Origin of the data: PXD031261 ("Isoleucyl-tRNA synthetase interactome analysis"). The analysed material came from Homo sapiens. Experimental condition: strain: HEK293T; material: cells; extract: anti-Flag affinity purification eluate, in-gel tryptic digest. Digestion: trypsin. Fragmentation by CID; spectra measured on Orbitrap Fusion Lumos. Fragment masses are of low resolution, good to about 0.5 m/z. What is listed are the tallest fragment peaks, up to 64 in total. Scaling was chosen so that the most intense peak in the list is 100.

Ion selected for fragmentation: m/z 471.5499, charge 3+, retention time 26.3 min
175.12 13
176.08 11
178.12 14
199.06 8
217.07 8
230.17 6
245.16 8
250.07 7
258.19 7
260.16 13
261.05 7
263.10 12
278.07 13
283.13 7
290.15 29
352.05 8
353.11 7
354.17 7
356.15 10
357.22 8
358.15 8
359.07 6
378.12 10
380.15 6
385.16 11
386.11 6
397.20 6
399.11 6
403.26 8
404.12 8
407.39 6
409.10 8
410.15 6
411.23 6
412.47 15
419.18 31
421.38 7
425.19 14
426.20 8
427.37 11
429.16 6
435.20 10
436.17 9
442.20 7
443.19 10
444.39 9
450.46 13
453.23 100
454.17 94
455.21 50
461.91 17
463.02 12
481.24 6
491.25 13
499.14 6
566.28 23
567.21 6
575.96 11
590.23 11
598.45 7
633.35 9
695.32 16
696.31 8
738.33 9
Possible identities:
1. M(ox)N(deam)DIVKEFEDR (0.98)
Calculated monoisotopic mass: 1411.6289 Da
Cleavages seen: 10 of 10
From protein: Arginine--tRNA ligase, cytoplasmic (RARS1, P54136)
Residues: 342-352
Order not shown by the fragments: none
Peaks accounted for: y3 = 419.18; y2 = 290.15; y4 = 566.28; y7^2+ = 461.91; y5 = 695.32; y6^2+ = 412.47; b4 = 491.25; y1 = 175.12; b2 = 263.10; y9^2+ = 575.96; b5 = 590.23; b3 = 378.12; y10^2+ = 633.35; b2-18 = 245.16; y5 isotope = 696.31; y4 isotope = 567.21